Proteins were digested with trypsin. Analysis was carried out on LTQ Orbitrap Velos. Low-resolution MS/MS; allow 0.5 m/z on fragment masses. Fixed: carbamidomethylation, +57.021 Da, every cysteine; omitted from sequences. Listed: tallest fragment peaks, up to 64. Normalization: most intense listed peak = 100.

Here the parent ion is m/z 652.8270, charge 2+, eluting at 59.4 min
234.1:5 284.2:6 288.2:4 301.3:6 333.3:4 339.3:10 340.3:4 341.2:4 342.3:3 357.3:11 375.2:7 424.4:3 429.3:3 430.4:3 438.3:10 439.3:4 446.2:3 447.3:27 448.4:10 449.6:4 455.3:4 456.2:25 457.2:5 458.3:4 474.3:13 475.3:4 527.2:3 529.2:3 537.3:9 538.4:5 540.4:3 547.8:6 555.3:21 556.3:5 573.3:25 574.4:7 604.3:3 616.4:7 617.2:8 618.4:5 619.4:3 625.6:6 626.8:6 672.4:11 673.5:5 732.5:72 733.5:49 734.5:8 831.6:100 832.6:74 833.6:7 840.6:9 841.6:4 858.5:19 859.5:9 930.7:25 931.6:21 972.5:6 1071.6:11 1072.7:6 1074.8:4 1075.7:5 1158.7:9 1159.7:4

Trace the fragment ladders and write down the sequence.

Charge 2+ and m/z 652.8270 put the neutral mass of the precursor at 1303.639 Da.

The y series is read from the C-terminus and starts from water plus a proton (19.018):
y2 234.1: +215.1 = tentatively K/Q + S, or N + T, order unknown
y3 333.3: +99.2 = V
y4 447.3: +114.0 = N
y6 732.5: +285.2 = tentatively E + R, or V + W, order unknown
y7 831.6: +99.1 = V
y8 930.7: +99.1 = V
y10 1074.8: +144.1 = tentatively G + S, order unknown
How far from the last y ion to MH+? 229.8 = tentatively D + D, or E + T, or M + V, order unknown

b ladder, starting at 1.007 for a proton, read from the N-terminus:
b ion 288.2: +287.2 = tentatively M + R, or T + W, order unknown
b ion 375.2: +87.0 = S
b ion 474.3: +99.1 = V
b ion 573.3: +99.0 = V
b ion 672.4: +99.1 = V
b ion 858.5: +186.1 = W
b ion 972.5: +114.0 = N
b ion 1071.6: +99.1 = V
b ion 1158.7: +87.1 = S
The last b ion falls 127.9 short of MH+ minus water, which corresponds to K/Q

Across the two ladders, b 288.2 to the complement of y 1074.8: 57.3 = G

The steps fix <gap 229.8>GSVVVWNVS(K/Q), where a mass stands for residues that they leave open.

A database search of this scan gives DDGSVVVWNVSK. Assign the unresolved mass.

229.8 Da is DD, whose residues add up to 230.054.
Its calculated mass is 1303.641 Da, and the precursor gives 1303.639.

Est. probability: 99%
Fragment matches: {"234.1": "y2+", "288.2": "b3+", "333.3": "y3+", "357.3": "b4-H2O+", "375.2": "b4+", "429.3": "y4-H2O+", "447.3": "y4+", "448.4": "y4+ M+1", "456.2": "b5-H2O+", "457.2": "b5-H2O+ M+1", "474.3": "b5+", "475.3": "b5+ M+1", "555.3": "b6-H2O+", "556.3": "b6-H2O+ M+1", "573.3": "b6+", "574.4": "b6+ M+1", "616.4": "y5-NH3+", "672.4": "b7+", "673.5": "b7+ M+1", "732.5": "y6+", "831.6": "y7+", "840.6": "b8-H2O+", "841.6": "b8-H2O+ M+1", "858.5": "b8+", "859.5": "b8+ M+1", "930.7": "y8+", "972.5": "b9+", "1071.6": "b10+", "1072.7": "b10+ M+1", "1074.8": "y10+", "1158.7": "b11+", "1159.7": "b11+ M+1"}